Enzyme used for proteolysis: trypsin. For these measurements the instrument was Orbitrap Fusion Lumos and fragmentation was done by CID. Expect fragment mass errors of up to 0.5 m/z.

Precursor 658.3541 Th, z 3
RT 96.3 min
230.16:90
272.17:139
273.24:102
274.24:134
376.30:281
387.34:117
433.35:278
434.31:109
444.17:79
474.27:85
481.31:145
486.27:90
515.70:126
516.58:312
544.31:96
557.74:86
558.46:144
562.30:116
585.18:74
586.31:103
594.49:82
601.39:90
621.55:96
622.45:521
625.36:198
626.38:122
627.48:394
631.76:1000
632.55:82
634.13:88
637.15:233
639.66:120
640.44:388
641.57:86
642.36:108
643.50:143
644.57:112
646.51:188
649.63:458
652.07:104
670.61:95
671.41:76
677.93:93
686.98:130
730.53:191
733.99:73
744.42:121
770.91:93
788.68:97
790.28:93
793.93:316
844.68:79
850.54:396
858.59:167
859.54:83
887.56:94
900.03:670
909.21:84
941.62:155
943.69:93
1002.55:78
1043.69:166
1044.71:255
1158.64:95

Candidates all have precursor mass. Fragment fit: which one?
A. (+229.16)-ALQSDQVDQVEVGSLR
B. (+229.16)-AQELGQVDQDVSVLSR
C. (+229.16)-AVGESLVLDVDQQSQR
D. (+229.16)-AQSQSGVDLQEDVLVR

D
Matching b and y ions: 4 for A, 4 for B, 4 for C and 12 for D.

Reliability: very strong
Assigned peaks: 274.24 -> y2+, 387.34 -> y3+, 486.27 -> y4+ or y8++, 516.58 -> b3+, 558.46 -> b9++, 601.39 -> y5+, 627.48 -> b4-NH3+, 686.98 -> b11++, 730.53 -> y6+, 744.42 -> b12++, 788.68 -> b6+, 793.93 -> b13++, 850.54 -> b14++, 858.59 -> y7+, 859.54 -> y7+ iso1, 887.56 -> b7+, 900.03 -> b15++, 1002.55 -> b8+